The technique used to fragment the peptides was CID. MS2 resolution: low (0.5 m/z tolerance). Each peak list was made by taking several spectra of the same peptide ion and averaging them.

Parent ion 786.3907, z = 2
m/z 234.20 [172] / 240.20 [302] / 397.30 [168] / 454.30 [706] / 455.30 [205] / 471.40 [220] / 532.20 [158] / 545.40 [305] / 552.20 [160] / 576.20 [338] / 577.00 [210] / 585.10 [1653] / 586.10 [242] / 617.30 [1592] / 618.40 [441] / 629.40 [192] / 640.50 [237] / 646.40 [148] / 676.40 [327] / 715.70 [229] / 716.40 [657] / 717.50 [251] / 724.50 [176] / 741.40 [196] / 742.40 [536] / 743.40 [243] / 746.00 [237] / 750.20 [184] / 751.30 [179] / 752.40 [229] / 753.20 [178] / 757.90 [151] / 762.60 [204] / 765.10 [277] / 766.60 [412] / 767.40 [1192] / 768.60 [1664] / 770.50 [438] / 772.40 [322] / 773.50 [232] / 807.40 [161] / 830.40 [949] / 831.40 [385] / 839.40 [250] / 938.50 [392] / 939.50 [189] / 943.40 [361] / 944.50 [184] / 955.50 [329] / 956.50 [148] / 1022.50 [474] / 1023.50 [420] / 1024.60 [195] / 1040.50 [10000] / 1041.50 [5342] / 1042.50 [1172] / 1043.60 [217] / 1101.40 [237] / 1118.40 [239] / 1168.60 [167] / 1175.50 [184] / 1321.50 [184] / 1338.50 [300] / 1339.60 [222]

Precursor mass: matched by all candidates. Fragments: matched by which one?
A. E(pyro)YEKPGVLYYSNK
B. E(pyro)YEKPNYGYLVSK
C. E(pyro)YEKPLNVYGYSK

Answer: C
Number of matched b and y ions: 6 for A, 9 for B and 17 for C.

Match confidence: 0.99
Peak labels: y9 at 1040.50, y9 iso1 at 1041.50, y10 2+ at 585.10, y5 at 617.30, y7 at 830.40, y4 at 454.30, y6 at 716.40, b6 at 742.40, y9-H2O at 1022.50, y5 iso1 at 618.40, b8-NH3 at 938.50, y7 iso1 at 831.40, y8 at 943.40, b8 at 955.50, b11 at 1338.50, y6 iso1 at 717.50, b7-NH3 at 839.40, b6 iso1 at 743.40, b11 iso1 at 1339.60, y4 iso1 at 455.30, b8-NH3 iso1 at 939.50, y8 iso1 at 944.50, y2 at 234.20, b4 at 532.20, b8 iso1 at 956.50